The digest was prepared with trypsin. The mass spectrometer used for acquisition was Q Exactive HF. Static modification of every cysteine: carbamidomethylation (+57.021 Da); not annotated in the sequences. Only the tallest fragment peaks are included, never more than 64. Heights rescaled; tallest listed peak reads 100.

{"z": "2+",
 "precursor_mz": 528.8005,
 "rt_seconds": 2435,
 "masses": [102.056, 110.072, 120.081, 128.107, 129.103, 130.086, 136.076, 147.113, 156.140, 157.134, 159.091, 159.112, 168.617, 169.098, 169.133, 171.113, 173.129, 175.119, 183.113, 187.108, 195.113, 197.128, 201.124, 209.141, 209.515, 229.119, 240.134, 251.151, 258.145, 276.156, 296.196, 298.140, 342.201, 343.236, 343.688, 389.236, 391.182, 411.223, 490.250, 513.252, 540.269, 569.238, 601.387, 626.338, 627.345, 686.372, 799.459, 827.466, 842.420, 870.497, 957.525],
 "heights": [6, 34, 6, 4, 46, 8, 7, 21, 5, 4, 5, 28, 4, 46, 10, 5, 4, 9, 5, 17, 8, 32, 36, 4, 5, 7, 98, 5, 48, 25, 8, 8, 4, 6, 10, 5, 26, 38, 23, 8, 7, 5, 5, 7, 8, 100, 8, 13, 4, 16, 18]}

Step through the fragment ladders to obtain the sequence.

For precursor m/z 528.8005 and charge 2+: neutral mass 1055.586 Da.

The y series goes from the C-terminus, and its starting value is water plus a proton (19.018):
y1 147.113: +128.095 = K
y2 276.156: +129.043 = E
y3 391.182: +115.026 = D
y4 490.250: +99.068 = V
y6 686.372: +196.122 = a gap that may be P + V (this step gives no order)
y7 799.459: +113.087 = L/I
y8 870.497: +71.038 = A
y9 957.525: +87.028 = S
How far from the last y ion to MH+? 99.07 = V

Starting from a proton (1.007), the b series reads from the N-terminus:
b2 187.108: +186.101 = a gap that may be S + V (this step gives no order)
b3 258.145: +71.037 = A

So far the sequence reads VSAL{196.122}VDEK, with masses in place of the unread parts. L is written for L/I.

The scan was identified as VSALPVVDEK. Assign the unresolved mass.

- PV: calculated 196.121, observed 196.122
The whole peptide comes to 1055.586 Da, against 1055.586 measured.

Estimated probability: 0.99
Ion assignments:
102.056	imm. E
129.103	y1-H2O
130.086	y1-NH3
147.113	y1
159.112	a2
169.098	b2-H2O
169.133	PV-CO internal
187.108	b2
197.128	PV internal
240.134	b3-H2O
258.145	b3
276.156	y2
296.196	PVV internal
343.688	y6++
391.182	y3
411.223	PVVD internal
490.250	y4
540.269	PVVDE internal
686.372	y6
799.459	y7
870.497	y8
957.525	y9